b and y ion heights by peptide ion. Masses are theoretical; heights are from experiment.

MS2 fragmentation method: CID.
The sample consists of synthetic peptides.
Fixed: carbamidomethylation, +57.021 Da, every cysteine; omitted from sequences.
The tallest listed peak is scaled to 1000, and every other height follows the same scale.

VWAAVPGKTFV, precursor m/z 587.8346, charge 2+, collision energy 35
'265.1547' '20' [y2]; '286.1550' '100' [b2]; '357.1921' '80' [b3]; '366.2024' '10' [y3]; '428.2292' '160' [b4]; '455.7609' '40' [b9 2+]; '527.2977' '680' [b5]; '529.2951' '140' [b10 2+]; '538.3004' '20' [y10 2+]; '551.3188' '20' [y5];
'648.3715' '1000' [y6]; '747.4399' '110' [y7]; '818.4771' '80' [y8]; '889.5142' '180' [y9]; '910.5145' '40' [b9]; '1057.5829' '30' [b10]

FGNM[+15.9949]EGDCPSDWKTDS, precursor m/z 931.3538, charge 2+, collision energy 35
'319.1401' '20' [b3]; '322.1245' '10' [y3]; '450.2195' '250' [y4]; '466.1755' '50' [b4]; '468.2089' '20' [y8 2+]; '595.2181' '80' [b5]; '634.2484' '20' [y11 2+]; '636.2988' '450' [y5]; '652.2396' '20' [b6]; '698.7697' '10' [y12 2+];
'751.3257' '150' [y6]; '767.2665' '360' [b7]; '770.7952' '30' [b13 2+]; '772.2874' '30' [y13 2+]; '821.3190' '230' [b14 2+]; '829.3089' '130' [y14 2+]; '838.3577' '60' [y7]; '857.8196' '40' [y15 2+]; '878.8325' '1000' [b15 2+]; '935.4105' '20' [y8];
'1095.4412' '450' [y9]; '1111.3820' '60' [b10]; '1210.4681' '90' [y10]; '1226.4088' '420' [b11]; '1267.4895' '200' [y11]; '1396.5321' '130' [y12]; '1412.4882' '180' [b12]; '1540.5831' '50' [b13]; '1543.5675' '20' [y13]

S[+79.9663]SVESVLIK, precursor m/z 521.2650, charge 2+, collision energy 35
'260.1969' '20' [y2]; '354.1061' '30' [b3]; '373.2809' '20' [y3]; '472.3493' '1000' [y4]; '483.1487' '10' [b4]; '559.3813' '20' [y5]; '688.4240' '40' [y6]; '895.4172' '20' [b8]

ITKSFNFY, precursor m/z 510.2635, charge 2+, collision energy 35
'182.0812' '450' [y1]; '215.1390' '310' [b2]; '215.6366' '30' [b4 2+]; '329.1496' '350' [y2]; '343.2340' '80' [b3]; '403.1976' '20' [y6 2+]; '419.7265' '200' [b7 2+]; '430.2660' '50' [b4]; '443.1925' '130' [y3]; '453.7214' '30' [y7 2+];
'577.3344' '150' [b5]; '590.2609' '40' [y4]; '677.2930' '110' [y5]; '691.3774' '300' [b6]; '805.3879' '1000' [y6]; '838.4457' '950' [b7]; '906.4356' '300' [y7]

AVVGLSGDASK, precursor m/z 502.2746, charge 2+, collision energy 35
'171.1128' '190' [b2]; '234.1448' '20' [y2]; '270.1812' '160' [b3]; '305.1819' '20' [y3]; '327.2027' '80' [b4]; '339.1768' '20' [y7 2+]; '417.2218' '1000' [y9 2+]; '420.2089' '30' [y4]; '440.2867' '320' [b5]; '466.7560' '30' [y10 2+];
'477.2303' '340' [y5]; '527.3188' '180' [b6]; '564.2624' '580' [y6]; '584.3402' '20' [b7]; '677.3464' '170' [y7]; '699.3672' '20' [b8]; '734.3679' '710' [y8]; '770.4043' '40' [b9]; '833.4363' '730' [y9]; '857.4363' '40' [b10]

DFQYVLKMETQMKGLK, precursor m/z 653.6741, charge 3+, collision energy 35
'260.1969' '10' [y2]; '263.1026' '80' [b2]; '317.2183' '30' [y3]; '391.1612' '100' [b3]; '403.2336' '80' [y7 2+]; '445.3133' '20' [y4]; '467.7549' '20' [y8 2+]; '513.2599' '20' [b8 2+]; '533.2752' '50' [y9 2+]; '554.2245' '150' [b4];
'576.3538' '70' [y5]; '577.7812' '30' [b9 2+]; '597.3227' '100' [y10 2+]; '628.3050' '20' [b10 2+]; '703.3989' '360' [y12 2+]; '704.4124' '150' [y6]; '766.3770' '150' [b6]; '784.9306' '1000' [y13 2+]; '805.4600' '90' [y7]; '848.9598' '590' [y14 2+];
'850.4128' '80' [b14 2+]; '894.4720' '20' [b7]; '906.9548' '30' [b15 2+]; '922.4941' '10' [y15 2+]; '934.5026' '40' [y8]; '1065.5431' '60' [y9]; '1154.5551' '30' [b9]

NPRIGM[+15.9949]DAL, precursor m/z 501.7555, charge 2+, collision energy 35
'203.1390' '20' [y2]; '318.1660' '20' [y3]; '368.2041' '80' [b3]; '396.2076' '10' [y7 2+]; '400.6896' '280' [b7 2+]; '436.2082' '1000' [b8 2+]; '444.7340' '100' [y8 2+]; '465.2014' '20' [y4]; '481.2881' '80' [b4]; '522.2228' '30' [y5];
'538.3096' '40' [b5]; '635.3069' '80' [y6]; '685.3450' '60' [b6]; '791.4080' '20' [y7]; '800.3719' '50' [b7]; '871.4091' '130' [b8]

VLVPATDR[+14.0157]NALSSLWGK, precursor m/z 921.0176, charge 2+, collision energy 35
'312.2282' '20' [b3]; '390.2136' '170' [y3]; '503.2976' '50' [y4]; '526.2984' '10' [b10 2+]; '573.3250' '30' [y10 2+]; '581.3657' '20' [b6]; '582.8404' '30' [b11 2+]; '590.3297' '80' [y5]; '669.8724' '50' [b13 2+]; '677.3617' '220' [y6];
'681.3622' '10' [y12 2+]; '696.3926' '40' [b7]; '716.8808' '30' [y13 2+]; '726.4145' '20' [b14 2+]; '765.4072' '1000' [y14 2+]; '790.4457' '70' [y7]; '814.9414' '360' [y15 2+]; '819.4541' '100' [b15 2+]; '847.9648' '110' [b16 2+]; '861.4828' '40' [y8];
'866.5094' '50' [b8]; '871.4834' '60' [y16 2+]; '975.5258' '40' [y9]; '980.5524' '40' [b9]; '1051.5895' '80' [b10]; '1145.6426' '280' [y10]; '1164.6736' '230' [b11]; '1251.7056' '120' [b12]; '1260.6696' '20' [y11]; '1338.7375' '100' [b13];
'1361.7172' '30' [y12]; '1432.7543' '40' [y13]; '1451.8217' '410' [b14]; '1529.8070' '360' [y14]; '1628.8755' '20' [y15]; '1637.9010' '240' [b15]; '1694.9225' '50' [b16]

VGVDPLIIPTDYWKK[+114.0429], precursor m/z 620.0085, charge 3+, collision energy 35
'256.1656' '20' [b3]; '261.1557' '90' [y1]; '288.1686' '20' [y3 2+]; '369.7003' '40' [y4 2+]; '371.1925' '90' [b4]; '389.2507' '70' [y2]; '427.2138' '70' [y5 2+]; '468.2453' '20' [b5]; '477.7376' '40' [y6 2+]; '526.2640' '1000' [y7 2+];
'575.3300' '210' [y3]; '581.3293' '110' [b6]; '582.8060' '630' [y8 2+]; '639.3481' '30' [y9 2+]; '694.4134' '400' [b7]; '695.8901' '170' [y10 2+]; '738.3933' '80' [y4]; '744.4165' '240' [y11 2+]; '799.4349' '560' [b14 2+]; '801.9299' '190' [y12 2+];
'807.4974' '420' [b8]; '851.4642' '110' [y13 2+]; '853.4203' '80' [y5]; '879.9749' '80' [y14 2+]; '904.5502' '20' [b9]; '954.4680' '30' [y6]; '1005.5979' '10' [b10]; '1051.5208' '160' [y7]; '1120.6249' '20' [b11]; '1164.6047' '20' [y8]